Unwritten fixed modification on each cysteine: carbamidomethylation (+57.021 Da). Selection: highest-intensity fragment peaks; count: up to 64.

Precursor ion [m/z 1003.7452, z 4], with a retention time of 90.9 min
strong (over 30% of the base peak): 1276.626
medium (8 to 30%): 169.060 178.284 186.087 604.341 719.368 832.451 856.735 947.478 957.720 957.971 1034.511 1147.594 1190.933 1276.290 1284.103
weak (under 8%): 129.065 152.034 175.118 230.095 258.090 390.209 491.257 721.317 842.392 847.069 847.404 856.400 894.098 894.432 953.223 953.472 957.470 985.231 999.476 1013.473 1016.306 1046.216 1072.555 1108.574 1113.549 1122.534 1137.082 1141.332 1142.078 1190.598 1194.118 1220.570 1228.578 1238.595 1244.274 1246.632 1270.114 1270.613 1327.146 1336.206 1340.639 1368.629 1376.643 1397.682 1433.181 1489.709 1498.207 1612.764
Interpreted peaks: [(175.118, "y1+"), (390.209, "y3+"), (491.257, "y4+"), (604.341, "y5+"), (719.368, "y6+"), (832.451, "y7+"), (947.478, "y8+"), (1034.511, "y9+"), (1147.594, "y10+"), (1072.555, "y19++"), (1137.082, "y20++"), (1336.206, "y24++"), (1046.216, "y28+++"), (1190.598, "y31+++"), (1276.290, "y33+++"), (957.470, "y33++++"), (186.087, "b2+"), (1376.643, "b24++"), (1433.181, "b25++"), (1489.709, "b26++"), (169.060, "b2-NH3+"), (999.476, "prec-NH3++++"), (1190.933, "y31+++ isotope"), (1276.626, "y33+++ isotope")]
Peptide candidates:
1. GQPCSCWPRPDSVVLEWRPGSTAQILSDLDLTSQR, high, 90%
Calculated monoisotopic mass: 4010.9367 Da
Bond coverage: 16 of 34
Order taken from the database: G1-Q2, P3-C4, S5-W7, P8-D11, S12-L15, W17-Q24, S33-Q34

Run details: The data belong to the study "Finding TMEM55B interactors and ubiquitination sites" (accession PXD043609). Material from Homo sapiens was analysed. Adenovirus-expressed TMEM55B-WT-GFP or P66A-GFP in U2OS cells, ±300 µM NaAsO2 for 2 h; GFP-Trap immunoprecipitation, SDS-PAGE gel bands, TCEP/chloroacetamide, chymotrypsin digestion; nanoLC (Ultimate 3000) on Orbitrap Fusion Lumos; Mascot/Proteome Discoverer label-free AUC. Sample conditions: strain: U2OS; material: cells; genotype: overexpression of TMEM55B-GFP; extract: GFP immunoprecipitation, gel bands. Instrument: Orbitrap Fusion Lumos (fragmentation by HCD).